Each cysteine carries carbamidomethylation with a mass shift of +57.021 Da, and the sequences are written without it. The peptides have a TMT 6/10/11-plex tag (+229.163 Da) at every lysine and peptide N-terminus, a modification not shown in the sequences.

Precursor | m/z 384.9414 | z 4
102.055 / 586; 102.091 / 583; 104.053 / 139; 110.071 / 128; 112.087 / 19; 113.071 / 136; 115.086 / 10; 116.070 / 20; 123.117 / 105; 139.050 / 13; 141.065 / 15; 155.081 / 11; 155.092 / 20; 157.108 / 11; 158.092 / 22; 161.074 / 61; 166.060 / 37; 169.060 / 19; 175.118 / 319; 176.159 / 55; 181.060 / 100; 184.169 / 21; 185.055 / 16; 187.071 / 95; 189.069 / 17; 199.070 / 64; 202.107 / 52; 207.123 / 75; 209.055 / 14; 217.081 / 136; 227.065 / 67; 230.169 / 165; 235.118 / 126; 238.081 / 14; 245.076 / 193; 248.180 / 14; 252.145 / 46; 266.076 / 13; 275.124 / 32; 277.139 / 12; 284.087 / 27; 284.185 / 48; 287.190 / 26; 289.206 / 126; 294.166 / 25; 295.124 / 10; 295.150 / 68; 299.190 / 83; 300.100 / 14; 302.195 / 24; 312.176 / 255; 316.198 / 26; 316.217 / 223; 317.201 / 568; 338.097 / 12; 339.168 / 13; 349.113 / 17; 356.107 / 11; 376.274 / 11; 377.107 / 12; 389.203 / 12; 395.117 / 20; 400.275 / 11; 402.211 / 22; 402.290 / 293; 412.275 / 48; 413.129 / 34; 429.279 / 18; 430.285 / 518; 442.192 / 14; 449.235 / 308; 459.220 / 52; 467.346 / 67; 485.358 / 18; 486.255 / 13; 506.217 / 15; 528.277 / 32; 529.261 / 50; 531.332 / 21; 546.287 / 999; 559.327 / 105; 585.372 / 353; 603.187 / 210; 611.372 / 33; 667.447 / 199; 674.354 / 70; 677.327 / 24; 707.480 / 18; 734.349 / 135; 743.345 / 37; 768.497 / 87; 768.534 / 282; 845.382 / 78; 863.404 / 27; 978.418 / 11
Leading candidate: SIEDEGMPHHR
Reliability: 99%
Modifications: only the fixed ones | Backbone bonds with an ion: 10 of 10 | Neutral mass: 1535.736 Da
Annotation: 102.055 immonium E | 104.053 immonium M | 110.071 immonium H | 112.087 immonium R-17 | 157.108 y1-18 | 158.092 y1-17 | 161.074 internal GM-28 | 169.060 internal EG-18 | 175.118 y1 | 187.071 internal EG | 189.069 internal GM | 207.123 internal PH-28 | 217.081 internal ED-28 | 227.065 internal ED-18 | 230.169 intact tag | 235.118 internal PH | 245.076 internal ED | 275.124 internal HH | 289.206 a1 | 294.166 y2-18 | 295.150 y2-17 | 312.176 y2 | 317.201 b1 | 339.168 y5^2+ | 402.290 a2 | 412.275 b2-18 | 430.285 b2 | 449.235 y3 | 528.277 y4-18 | 529.261 y4-17 | 531.332 a3 | 546.287 y4 | 559.327 b3 | 674.354 b4 | 677.327 y5 | 734.349 y6 | 845.382 y7-18 | 978.418 y8

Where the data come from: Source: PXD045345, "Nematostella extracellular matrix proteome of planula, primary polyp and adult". The origin of the sample is Nematostella vectensis. Conditions of this sample: material: decellularized mesoglea (extracellular matrix). The digesting enzyme was trypsin. Spectra from Q Exactive.